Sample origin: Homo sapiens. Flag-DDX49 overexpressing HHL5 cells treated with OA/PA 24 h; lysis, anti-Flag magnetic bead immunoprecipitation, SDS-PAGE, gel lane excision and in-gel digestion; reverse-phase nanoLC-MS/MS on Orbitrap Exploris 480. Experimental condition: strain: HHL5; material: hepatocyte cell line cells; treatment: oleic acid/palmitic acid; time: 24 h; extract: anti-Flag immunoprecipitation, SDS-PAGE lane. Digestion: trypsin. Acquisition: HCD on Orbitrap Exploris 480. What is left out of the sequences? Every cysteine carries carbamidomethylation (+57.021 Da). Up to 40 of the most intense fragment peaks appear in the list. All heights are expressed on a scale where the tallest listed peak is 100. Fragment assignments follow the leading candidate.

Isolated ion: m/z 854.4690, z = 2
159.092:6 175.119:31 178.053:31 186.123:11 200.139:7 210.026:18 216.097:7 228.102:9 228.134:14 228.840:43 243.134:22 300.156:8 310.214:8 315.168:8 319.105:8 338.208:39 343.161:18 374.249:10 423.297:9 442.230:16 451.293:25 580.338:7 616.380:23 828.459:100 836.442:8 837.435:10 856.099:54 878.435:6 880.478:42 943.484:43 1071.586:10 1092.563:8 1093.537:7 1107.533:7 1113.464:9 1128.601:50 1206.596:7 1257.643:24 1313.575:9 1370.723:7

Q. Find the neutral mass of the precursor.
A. Computed: 1706.923 Da. Method: (m/z − 1.00728) × 2.

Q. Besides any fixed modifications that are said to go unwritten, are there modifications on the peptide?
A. Yes, it bears cyclisation to pyroglutamate on the N-terminus.

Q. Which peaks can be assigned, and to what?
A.
- 175.119: y1 +R
- 374.249: y3 +AK
- 616.380: y5 +LE
- 828.459: y7 +PD
- 943.484: y8 +D
- 1071.586: y9 +K
- 1128.601: y10 +G
- 1257.643: y11 +E
- 1370.723: y12 +L
- 338.208: b3 +[Gln->pyro-Glu]-QLI
- 451.293: b4 +L
- 580.338: b5 +E
- 880.478: b8 +GKD
- 1092.563: b10 +PD
- 310.214: a3
- 423.297: a4
- 186.123: internal GK
- 200.139: internal AK
- 243.134: internal LE
- 300.156: internal LEG
- 315.168: internal EGK

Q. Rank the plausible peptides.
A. [Gln->pyro-Glu]-QLILEGKDPDLEAKR, probability 99%